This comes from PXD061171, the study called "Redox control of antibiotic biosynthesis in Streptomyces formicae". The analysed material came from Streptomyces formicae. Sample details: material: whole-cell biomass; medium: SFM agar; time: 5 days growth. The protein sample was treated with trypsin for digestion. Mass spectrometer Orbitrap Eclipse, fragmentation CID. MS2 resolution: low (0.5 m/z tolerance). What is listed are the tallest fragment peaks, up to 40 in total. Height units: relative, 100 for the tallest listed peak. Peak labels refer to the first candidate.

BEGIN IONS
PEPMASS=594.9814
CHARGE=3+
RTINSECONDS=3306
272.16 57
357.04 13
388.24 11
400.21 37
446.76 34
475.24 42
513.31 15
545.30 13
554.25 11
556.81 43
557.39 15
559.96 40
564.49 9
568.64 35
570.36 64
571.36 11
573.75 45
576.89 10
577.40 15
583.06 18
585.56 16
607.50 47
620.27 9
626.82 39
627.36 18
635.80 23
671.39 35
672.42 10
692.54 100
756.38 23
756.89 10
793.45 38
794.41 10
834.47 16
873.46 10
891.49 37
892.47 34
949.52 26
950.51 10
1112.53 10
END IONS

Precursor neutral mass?
1781.922 Da; that is (m/z − 1.00728) times 3.

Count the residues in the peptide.
14 amino acid residues.

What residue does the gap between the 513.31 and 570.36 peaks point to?
The observed gap, 57.05, agrees with the residue mass of glycine (G), 57.02.

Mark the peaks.
- 272.16: y2 +PR
- 400.21: y3 +Q
- 513.31: y4 +L
- 570.36: y5 +G
- 671.39: y6 +T
- 834.47: y7 +Y
- 891.49: y8 +G
- 793.45: b5
- 949.52: b7 +VG
- 475.24: b7++
- 1112.53: b8 +Y
- 556.81: b8++
- 607.50: b9++ +T
- 635.80: b10++ +G
- 692.54: b11++ +L
- 756.38: b12++ +Q
- 873.46: y8-H2O
- 626.82: b10-H2O++
- 571.36: y5 M+1
- 672.42: y6 M+1
- 794.41: b5 M+1
- 950.51: b7 M+1

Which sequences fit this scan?
1) (tmtpro)-TNASDVGYTGLQPR (almost certain)

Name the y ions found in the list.
y2, y3, y4, y5, y6, y7 and y8.

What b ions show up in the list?
b5, b7, b8, b9, b10, b11 and b12.